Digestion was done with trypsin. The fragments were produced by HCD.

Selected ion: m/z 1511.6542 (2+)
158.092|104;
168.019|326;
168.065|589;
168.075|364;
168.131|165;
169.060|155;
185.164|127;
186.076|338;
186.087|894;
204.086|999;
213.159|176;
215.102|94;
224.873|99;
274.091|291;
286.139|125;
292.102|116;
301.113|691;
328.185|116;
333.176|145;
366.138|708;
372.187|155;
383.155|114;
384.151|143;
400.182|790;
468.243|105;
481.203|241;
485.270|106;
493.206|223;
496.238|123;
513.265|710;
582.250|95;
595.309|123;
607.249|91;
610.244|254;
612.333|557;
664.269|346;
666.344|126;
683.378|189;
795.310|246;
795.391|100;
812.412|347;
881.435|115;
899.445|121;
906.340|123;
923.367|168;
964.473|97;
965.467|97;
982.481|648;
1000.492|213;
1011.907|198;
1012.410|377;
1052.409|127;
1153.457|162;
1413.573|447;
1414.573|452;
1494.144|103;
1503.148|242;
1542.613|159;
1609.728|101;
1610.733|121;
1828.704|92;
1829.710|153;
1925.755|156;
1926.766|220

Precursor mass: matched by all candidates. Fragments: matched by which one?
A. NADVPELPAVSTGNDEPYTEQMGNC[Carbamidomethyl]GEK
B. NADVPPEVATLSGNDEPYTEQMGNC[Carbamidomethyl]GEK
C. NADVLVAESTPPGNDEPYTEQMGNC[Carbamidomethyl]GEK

Which one? C, NADVLVAESTPPGNDEPYTEQMGNC[Carbamidomethyl]GEK. Matches among the b and y ions: 15 for A, 15 for B and 22 for C.

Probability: 99%
Assigned peaks: 158.092 (a_2), 168.075 (b_2-H2O), 169.060 (b_2-NH3), 185.164 (VL-CO internal), 186.087 (b_2), 213.159 (VL internal), 215.102 (DV internal), 286.139 (ADV internal), 301.113 (b_3), 328.185 (DVL internal), 333.176 (y_3), 372.187 (a_4), 383.155 (b_4-NH3), 384.151 (PGND internal), 400.182 (b_4), 481.203 (PPGND internal), 485.270 (a_5), 493.206 (y_4), 496.238 (b_5-NH3), 513.265 (b_5), 595.309 (b_6-NH3), 607.249 (y_5), 610.244 (PPGNDE internal), 612.333 (b_6), 664.269 (y_6), 666.344 (b_7-NH3), 795.310 (y_7), 795.391 (b_8-NH3), 812.412 (b_8), 881.435 (b_9-H2O), 899.445 (b_9), 906.340 (y_8-NH3), 923.367 (y_8), 982.481 (b_10-H2O), 1000.492 (b_10), 1011.907 (y_18++), 1012.410 (y_18++ isotope), 1052.409 (y_9), 1153.457 (y_10), 1413.573 (y_12), 1414.573 (y_12 isotope), 1503.148 (prec-NH3++), 1542.613 (y_13), 1609.728 (b_16), 1610.733 (b_16 isotope), 1828.704 (y_16), 1829.710 (y_16 isotope), 1925.755 (y_17), 1926.766 (y_17 isotope)